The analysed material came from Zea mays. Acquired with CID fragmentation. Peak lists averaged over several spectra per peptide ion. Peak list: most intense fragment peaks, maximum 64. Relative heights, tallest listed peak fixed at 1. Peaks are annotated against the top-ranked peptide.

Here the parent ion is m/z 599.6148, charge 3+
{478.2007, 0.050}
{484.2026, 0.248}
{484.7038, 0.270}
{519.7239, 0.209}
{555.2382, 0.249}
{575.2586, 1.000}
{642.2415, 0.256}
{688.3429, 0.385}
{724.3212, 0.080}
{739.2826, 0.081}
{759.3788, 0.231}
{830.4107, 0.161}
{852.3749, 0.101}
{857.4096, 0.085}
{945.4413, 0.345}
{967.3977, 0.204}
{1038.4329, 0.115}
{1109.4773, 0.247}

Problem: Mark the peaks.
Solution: [(478.20, "y4"), (575.26, "y5"), (688.34, "y6"), (759.38, "y7"), (830.41, "y8"), (945.44, "y9"), (642.24, "b6"), (739.28, "b7"), (852.37, "b8"), (967.40, "b9"), (484.20, "b9^2+"), (1038.43, "b10"), (519.72, "b10^2+"), (1109.48, "b11"), (555.24, "b11^2+"), (484.70, "b9^2+ isotope")]

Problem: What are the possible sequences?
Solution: {"NESHSSPIDAALPDESK": 0.99}

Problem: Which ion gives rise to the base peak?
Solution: m/z 575.2586 is y5: the last 5 residues (PDESK), charge 1+.

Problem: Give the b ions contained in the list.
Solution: b6, b7, b8, b9, b10 and b11.

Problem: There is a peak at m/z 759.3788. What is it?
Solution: The peak at m/z 759.3788 is the ion y7, which here means the last 7 residues (ALPDESK), charge 1+.

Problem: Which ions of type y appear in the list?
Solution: y4, y5, y6, y7, y8 and y9.